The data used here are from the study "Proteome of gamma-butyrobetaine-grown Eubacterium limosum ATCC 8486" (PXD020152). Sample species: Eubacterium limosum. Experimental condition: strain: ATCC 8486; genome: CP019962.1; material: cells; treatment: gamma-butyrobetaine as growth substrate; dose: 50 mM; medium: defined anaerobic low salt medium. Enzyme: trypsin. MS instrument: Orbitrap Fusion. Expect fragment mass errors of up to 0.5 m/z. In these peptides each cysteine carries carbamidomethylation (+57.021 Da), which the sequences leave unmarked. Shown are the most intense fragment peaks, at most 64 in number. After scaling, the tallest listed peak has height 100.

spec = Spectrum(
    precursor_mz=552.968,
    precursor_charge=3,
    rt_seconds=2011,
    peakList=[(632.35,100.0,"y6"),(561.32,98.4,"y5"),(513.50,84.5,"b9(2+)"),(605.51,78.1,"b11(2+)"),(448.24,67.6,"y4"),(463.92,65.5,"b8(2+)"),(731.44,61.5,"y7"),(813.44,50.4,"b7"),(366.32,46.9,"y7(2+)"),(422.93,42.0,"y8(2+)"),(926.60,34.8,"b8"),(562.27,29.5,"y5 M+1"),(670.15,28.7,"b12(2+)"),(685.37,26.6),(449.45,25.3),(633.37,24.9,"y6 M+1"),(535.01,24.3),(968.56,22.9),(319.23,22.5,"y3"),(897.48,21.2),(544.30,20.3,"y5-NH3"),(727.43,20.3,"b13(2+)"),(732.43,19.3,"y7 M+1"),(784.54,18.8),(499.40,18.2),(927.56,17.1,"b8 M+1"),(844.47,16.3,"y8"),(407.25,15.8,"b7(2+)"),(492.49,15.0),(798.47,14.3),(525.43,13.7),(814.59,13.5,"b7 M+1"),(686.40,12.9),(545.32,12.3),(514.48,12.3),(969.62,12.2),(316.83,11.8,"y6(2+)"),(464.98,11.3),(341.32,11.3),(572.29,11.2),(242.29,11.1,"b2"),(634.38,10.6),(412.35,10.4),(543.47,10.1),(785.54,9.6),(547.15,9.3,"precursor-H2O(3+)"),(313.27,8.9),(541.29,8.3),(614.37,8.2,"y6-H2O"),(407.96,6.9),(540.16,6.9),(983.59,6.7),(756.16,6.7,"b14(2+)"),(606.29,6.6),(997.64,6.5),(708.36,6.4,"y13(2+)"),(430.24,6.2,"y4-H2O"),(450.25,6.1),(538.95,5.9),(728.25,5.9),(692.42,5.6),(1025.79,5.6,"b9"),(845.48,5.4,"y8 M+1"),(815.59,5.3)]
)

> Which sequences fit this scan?
1) LKPEDMVIVALEDGK | 99%

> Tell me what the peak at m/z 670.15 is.
m/z 670.15 is b12(2+): the first 12 residues (LKPEDMVIVALE), charge 2+.

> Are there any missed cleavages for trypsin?
No.